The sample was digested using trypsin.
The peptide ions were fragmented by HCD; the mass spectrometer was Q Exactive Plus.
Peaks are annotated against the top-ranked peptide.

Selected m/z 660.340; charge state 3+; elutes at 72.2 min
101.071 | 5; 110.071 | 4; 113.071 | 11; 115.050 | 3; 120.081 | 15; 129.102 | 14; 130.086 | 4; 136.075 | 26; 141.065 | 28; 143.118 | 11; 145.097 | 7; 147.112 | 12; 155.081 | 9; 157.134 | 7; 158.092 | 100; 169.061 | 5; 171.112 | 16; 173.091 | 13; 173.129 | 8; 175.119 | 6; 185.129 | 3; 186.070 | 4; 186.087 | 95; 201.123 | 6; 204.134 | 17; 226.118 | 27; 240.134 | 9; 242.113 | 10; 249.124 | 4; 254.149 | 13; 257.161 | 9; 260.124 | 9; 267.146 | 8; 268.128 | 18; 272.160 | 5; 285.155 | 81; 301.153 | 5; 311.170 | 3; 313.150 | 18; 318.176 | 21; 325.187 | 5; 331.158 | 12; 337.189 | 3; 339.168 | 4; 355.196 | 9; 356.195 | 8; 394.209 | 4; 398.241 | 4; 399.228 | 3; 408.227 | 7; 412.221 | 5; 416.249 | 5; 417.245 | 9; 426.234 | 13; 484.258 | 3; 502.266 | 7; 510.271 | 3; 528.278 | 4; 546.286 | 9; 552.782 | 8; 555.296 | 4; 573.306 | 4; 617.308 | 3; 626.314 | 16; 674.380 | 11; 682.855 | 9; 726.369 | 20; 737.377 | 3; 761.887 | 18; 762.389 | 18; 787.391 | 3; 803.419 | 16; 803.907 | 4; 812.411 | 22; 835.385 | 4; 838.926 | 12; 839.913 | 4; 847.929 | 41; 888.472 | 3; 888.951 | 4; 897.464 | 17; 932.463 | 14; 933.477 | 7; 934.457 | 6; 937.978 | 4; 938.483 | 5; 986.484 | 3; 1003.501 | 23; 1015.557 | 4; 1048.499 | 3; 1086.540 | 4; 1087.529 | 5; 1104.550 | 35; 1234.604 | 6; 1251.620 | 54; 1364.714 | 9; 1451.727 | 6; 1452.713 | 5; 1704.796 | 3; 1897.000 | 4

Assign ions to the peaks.
  158.092 a2
  186.087 b2
  285.155 b3
  1251.620 y11
  847.929 y16(2+)
  1104.550 y10
  1003.501 y9
  812.411 y15(2+)
  318.176 y3
  726.369 y13(2+)
  268.128 b3-17
  762.389 y14(2+) M+1
  761.887 y14(2+)
  897.464 y17(2+)
  204.134 y2
  803.419 y7
  626.314 y11(2+)
  171.112 int AV
  120.081 F immonium
  129.102 y1-18
  932.463 y8
  173.091 int AT
  254.149 int VAT-18
  838.926 y16-18(2+)
  331.158 int ATAS
  147.112 y1
  143.118 int AV-28
  674.380 y6
  242.113 int TAS-18
  546.286 y5
  682.855 y12(2+)
  260.124 int TAS
  417.245 y4
  1364.714 y12
  257.161 a3
  155.081 int AT-18
  173.129 int SI-28
  356.195 b4
  552.782 y10(2+)
  267.146 b3-18
  145.097 int AT-28
  201.123 int SI
  1234.604 y11-17
  1451.727 y13
  272.160 int VAT
  169.061 b2-17
  301.153 y3-17
  1087.529 y10-17
  130.086 y1-17
  1086.540 y10-18
  888.951 y17-17(2+)
  803.907 y15-17(2+)
  339.168 b4-17
  249.124 int FT
  528.278 b6
  510.271 b6-18
  617.308 y11-18(2+)
  986.484 y9-17

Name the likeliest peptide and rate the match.
NAVATASIFTAEEKEVNGK
How sure: 99%
Not ruled out: nothing close